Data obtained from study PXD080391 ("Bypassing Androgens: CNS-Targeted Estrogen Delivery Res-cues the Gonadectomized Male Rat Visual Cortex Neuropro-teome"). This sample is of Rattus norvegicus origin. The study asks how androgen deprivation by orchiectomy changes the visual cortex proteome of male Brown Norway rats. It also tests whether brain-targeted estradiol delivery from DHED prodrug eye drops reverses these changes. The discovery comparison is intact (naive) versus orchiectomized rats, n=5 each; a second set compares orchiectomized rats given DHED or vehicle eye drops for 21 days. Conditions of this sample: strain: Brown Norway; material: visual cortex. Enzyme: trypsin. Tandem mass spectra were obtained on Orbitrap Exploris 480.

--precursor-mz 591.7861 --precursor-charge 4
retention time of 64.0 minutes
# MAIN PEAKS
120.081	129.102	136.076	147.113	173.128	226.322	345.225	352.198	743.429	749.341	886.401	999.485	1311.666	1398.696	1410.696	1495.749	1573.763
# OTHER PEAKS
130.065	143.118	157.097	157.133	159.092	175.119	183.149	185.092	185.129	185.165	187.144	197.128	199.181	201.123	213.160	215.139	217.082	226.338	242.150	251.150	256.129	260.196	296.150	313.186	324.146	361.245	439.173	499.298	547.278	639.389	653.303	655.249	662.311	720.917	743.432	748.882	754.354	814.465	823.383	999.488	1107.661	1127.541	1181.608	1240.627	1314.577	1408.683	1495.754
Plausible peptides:
#1 TLHWDTDPSALQLHSDSDLGR	0.99
PTMs: none
Elemental formula: C101H154N30O36
Share of listed intensity explained: 39%
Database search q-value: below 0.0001
Protein match: Cytoplasmic dynein 1 intermediate chain 2 (Dync1i2, Q62871)
Residues: 113-133
Organism: Rattus norvegicus
Stretches of unproven order: T1-L2, W4-D5, S17-D18, L19-G20
Fragment assignments:
y1+ 175.119
y3+ 345.225
y5+ 547.278
y6+ 662.311
y7+ 749.341
y8+ 886.401
y9+ 999.485
y10+ 1127.541
y11+ 1240.627
y12+ 1311.666
y13+ 1398.696
y14+ 1495.749
b2+ 215.139
b3+ 352.198
b5+ 653.303
b6+ 754.354
b2-H2O+ 197.128
a2+ 187.144
int(PSA) 256.129
int(ALQ) 313.186
int(HWD) 439.173
imm. W 159.092